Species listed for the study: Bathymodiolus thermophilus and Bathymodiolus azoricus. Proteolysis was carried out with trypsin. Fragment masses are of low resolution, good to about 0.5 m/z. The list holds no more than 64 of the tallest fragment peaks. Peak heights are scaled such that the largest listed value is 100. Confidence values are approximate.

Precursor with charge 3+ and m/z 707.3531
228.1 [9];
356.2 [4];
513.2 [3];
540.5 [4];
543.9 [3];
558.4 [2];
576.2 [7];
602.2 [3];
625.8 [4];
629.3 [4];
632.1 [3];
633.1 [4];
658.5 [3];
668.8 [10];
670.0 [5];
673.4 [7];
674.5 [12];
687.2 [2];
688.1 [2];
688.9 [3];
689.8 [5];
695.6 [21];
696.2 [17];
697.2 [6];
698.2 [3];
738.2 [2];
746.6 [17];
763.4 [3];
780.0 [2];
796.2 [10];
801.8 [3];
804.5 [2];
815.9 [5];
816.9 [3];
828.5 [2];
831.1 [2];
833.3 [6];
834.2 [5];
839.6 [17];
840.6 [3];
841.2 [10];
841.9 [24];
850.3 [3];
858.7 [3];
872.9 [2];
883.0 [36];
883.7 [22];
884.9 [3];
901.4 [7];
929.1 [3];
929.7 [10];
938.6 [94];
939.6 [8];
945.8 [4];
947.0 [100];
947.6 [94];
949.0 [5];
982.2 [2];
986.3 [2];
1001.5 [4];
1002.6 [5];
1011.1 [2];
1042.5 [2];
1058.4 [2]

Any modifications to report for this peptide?
Nope.

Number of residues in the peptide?
It contains 19 residues.

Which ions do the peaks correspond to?
763.4	y6
746.6	y13^2
796.2	y14^2 +V
839.6	y15^2 +S
883.0	y16^2 +S
947.0	y17^2 +Q
1011.1	y18^2 +Q
674.5	y18^3
228.1	b2 +VQ
356.2	b3 +Q
629.3	b6 +SSV
1058.4	b10

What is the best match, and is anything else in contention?
VQQSSVVQSDIDAFQGHFK (0.99)

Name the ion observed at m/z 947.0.
Assignment for m/z 947.0: y17^2, i.e. the last 17 residues (QSSVVQSDIDAFQGHFK), charge 2+.

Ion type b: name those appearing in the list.
b2, b3, b6 and b10.

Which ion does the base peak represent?
The identity of the m/z 947.0 peak is y17^2: the last 17 residues (QSSVVQSDIDAFQGHFK), charge 2+.

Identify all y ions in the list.
y6, y13, y14, y15, y16, y17 and y18.